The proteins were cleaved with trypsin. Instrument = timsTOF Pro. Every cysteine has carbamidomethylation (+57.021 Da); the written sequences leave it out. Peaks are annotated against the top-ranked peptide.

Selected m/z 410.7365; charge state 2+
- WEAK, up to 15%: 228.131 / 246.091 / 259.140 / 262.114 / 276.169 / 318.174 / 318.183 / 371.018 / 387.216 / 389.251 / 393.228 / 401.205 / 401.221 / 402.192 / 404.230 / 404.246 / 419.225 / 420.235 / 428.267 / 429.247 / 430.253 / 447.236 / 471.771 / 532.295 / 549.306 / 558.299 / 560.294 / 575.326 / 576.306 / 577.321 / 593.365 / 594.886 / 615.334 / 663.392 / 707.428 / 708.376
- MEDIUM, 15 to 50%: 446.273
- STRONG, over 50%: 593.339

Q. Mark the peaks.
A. 276.17 y2, 389.25 y3, 446.27 y4, 593.34 y5, 228.13 b3, 259.14 y2-NH3, 428.27 y4-H2O, 429.25 y4-NH3, 575.33 y5-H2O, 576.31 y5-NH3, 318.18 int(GIF)

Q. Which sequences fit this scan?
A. GGIFGLTR
Probability: 99%

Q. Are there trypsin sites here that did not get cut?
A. None were missed.

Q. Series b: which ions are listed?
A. b3.